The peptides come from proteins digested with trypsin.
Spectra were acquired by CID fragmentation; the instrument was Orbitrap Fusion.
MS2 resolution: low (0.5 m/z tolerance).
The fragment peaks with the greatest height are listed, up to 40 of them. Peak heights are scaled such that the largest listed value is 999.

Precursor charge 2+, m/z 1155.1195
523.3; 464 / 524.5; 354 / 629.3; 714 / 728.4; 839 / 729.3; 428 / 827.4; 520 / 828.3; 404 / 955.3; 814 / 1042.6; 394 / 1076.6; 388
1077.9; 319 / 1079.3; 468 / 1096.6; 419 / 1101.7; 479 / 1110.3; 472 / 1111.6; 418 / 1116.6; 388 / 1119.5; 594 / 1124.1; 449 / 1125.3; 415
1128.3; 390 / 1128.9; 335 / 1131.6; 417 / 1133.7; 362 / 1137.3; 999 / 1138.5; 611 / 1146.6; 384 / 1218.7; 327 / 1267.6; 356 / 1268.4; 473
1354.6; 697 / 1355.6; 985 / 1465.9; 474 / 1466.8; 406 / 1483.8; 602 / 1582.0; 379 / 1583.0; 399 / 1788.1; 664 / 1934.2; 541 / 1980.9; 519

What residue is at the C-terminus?
The residue is lysine (K).

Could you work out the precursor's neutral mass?
2308.224 Da [(m/z − 1.00728) × 2].

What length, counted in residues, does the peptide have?
17 residues long.

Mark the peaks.
523.3  y2+
1096.6  y7+
1267.6  y9+
1354.6  y10+
1582.0  y12+
1980.9  y16+
629.3  b4+
728.4  b5+
827.4  b6+
955.3  b7+
1042.6  b8+
729.3  b5+ isotope
1583.0  y12+ isotope

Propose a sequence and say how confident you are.
[+229.1629]-VNGEVVQSGNTNQMVFK[+229.1629]
Match confidence: very strong, 99%

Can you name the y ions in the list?
y2, y7, y9, y10, y12 and y16.

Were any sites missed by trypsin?
No, none.

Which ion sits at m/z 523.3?
m/z 523.3 represents y2+, namely the last 2 residues (FK), charge 1+.